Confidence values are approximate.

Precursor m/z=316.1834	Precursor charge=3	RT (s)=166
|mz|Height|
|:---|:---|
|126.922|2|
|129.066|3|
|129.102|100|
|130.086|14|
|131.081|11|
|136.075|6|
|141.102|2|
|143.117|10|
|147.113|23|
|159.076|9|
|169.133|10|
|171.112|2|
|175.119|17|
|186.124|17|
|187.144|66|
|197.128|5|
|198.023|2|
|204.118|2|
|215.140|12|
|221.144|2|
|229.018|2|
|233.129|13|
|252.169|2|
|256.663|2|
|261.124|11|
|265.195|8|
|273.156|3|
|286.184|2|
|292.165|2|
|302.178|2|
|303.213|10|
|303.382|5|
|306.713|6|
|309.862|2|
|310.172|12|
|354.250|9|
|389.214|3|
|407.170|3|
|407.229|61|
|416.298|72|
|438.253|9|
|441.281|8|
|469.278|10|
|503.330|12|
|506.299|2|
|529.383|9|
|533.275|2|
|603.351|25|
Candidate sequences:
- ASGKPVPYK | firm, 99%
Elemental formula: C44H71N11O12
Theoretical neutral mass: 945.5284 Da
Precursor mass error: +0.0 ppm
Intensity explained: 46%
Cleavages seen: 7 of 8
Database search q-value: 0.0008
Order taken from the database: G3-K4
Fragment ions: y1 = 147.113, y2 = 310.172, y3 = 407.229, y3++ = 204.118, y4 = 506.299, y5 = 603.351, y5++ = 302.178, y8++ = 438.253, b2 = 159.076, y1-H2O = 129.102, y1-NH3 = 130.086, y2-H2O = 292.165, a2 = 131.081, internal SGK = 273.156, imm(Y) = 136.075

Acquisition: The sample was digested using trypsin. Note that fragmentation was by HCD.